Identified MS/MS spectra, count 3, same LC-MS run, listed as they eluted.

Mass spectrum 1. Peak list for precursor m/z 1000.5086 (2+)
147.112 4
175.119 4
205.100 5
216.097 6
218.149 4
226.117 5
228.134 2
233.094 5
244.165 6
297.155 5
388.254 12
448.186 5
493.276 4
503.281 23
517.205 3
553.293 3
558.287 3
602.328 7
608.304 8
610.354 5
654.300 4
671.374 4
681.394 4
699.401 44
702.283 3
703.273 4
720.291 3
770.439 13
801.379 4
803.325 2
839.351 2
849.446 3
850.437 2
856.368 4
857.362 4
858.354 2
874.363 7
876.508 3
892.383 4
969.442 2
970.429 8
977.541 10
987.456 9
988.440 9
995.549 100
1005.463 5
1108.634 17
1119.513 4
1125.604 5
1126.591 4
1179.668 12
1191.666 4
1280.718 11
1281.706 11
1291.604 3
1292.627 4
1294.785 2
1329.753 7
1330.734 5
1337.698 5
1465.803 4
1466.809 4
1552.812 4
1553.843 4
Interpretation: TMNTSGQTALPQAPVN(+0.98)GLAK
ID confidence: confident
Annotation: 147.112 [y_1] | 205.100 [a_2] | 216.097 [int(NT)] | 218.149 [y_2] | 226.117 [int(PQ)] | 233.094 [b_2] | 297.155 [int(PQA)] | 388.254 [y_4] | 448.186 [b_4] | 493.276 [int(PQAPV)] | 503.281 [y_5] | 517.205 [b_5-H2O] | 553.293 [int(PVN(+0.98)GLA)] | 608.304 [int(PQAPVN(+0.98))] | 699.401 [y_7] | 702.283 [b_7-H2O] | 703.273 [b_7-NH3] | 720.291 [b_7] | 770.439 [y_8] | 874.363 [b_9-H2O] | 892.383 [b_9] | 987.456 [b_10-H2O] | 988.440 [b_10-NH3] | 995.549 [y_10] | 1005.463 [b_10] | 1108.634 [y_11] | 1179.668 [y_12] | 1280.718 [y_13] | 1465.803 [y_15] | 1466.809 [y_15 M+1]

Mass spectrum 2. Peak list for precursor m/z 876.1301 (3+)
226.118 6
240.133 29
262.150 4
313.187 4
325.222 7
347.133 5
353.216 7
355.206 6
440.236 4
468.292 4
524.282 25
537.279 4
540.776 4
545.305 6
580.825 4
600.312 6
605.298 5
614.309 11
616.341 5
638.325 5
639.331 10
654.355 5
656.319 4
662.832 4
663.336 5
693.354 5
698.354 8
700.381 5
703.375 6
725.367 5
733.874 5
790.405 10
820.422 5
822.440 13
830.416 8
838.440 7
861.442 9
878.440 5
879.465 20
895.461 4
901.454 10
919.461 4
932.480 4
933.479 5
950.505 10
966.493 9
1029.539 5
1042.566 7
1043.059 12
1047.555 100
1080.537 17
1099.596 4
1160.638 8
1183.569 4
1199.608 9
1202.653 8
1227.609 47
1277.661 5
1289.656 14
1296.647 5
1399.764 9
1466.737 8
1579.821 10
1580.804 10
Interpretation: AGSLAHTSLGAGGFPAALPAGPAGELHAK
ID confidence: confident
Annotation: 226.118 [int(PAG)] | 240.133 [int(PAA)] | 353.216 [int(PAAL)] | 355.206 [y_3] | 440.236 [y_9++] | 468.292 [y_4] | 524.282 [y_11++] | 537.279 [b_6] | 540.776 [b_13++] | 580.825 [y_12++] | 605.298 [b_14-H2O++] | 614.309 [b_14++] | 616.341 [y_13++] | 638.325 [b_7] | 654.355 [y_6] | 662.832 [b_15++] | 663.336 [b_15++ M+1] | 698.354 [b_16++] | 700.381 [y_15++] | 733.874 [b_17++] | 790.405 [b_18++] | 820.422 [b_9-H2O] | 822.440 [y_8] | 838.440 [b_9] | 879.465 [y_9] | 895.461 [b_10] | 933.479 [y_10-NH3] | 950.505 [y_10] | 966.493 [b_11] | 1029.539 [y_11-H2O] | 1047.555 [y_11] | 1080.537 [b_13] | 1160.638 [y_12] | 1199.608 [a_14] | 1227.609 [b_14] | 1399.764 [y_15] | 1466.737 [b_17] | 1579.821 [b_18]

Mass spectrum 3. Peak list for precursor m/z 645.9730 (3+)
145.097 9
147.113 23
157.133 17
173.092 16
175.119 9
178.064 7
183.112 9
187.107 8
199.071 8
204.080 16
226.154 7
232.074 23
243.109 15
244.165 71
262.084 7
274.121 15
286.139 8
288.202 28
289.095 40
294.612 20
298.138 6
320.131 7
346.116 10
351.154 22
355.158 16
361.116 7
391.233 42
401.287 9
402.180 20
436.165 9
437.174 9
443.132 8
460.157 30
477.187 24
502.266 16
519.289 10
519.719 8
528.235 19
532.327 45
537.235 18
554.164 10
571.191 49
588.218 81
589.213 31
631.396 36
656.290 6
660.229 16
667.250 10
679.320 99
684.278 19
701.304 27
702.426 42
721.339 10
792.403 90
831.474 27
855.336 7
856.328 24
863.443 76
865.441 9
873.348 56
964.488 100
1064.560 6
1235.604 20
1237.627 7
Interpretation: C(+57.02)ANNQLGDVTALC(+57.02)QFPK
ID confidence: confident
Annotation: 145.097 [int(TA-CO)] | 147.113 [y_1] | 173.092 [int(TA)] | 204.080 [a_2] | 226.154 [y_2-H2O] | 232.074 [b_2] | 243.109 [int(NQ)] | 244.165 [y_2] | 274.121 [int(LC(+57.02))] | 286.139 [int(LGD)] | 289.095 [int(C(+57.02)Q)] | 346.116 [b_3] | 391.233 [y_3] | 402.180 [int(LC(+57.02)Q)] | 436.165 [int(C(+57.02)QF)] | 443.132 [b_4-NH3] | 460.157 [b_4] | 502.266 [y_4-NH3] | 519.289 [y_4] | 571.191 [b_5-NH3] | 588.218 [b_5] | 679.320 [y_5] | 684.278 [b_6-NH3] | 701.304 [b_6] | 792.403 [y_6] | 855.336 [b_8-H2O] | 856.328 [b_8-NH3] | 863.443 [y_7] | 873.348 [b_8] | 964.488 [y_8] | 1235.604 [y_11]

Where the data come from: The specimen is from Homo sapiens. Recorded for this sample: strain: K562; treatment: none (nuclear proteome); extract: nuclear extract, FASP digest; method: label-free, SAX fractionation; fraction: SAX pH 11. The protease used was trypsin. Fragmentation = HCD.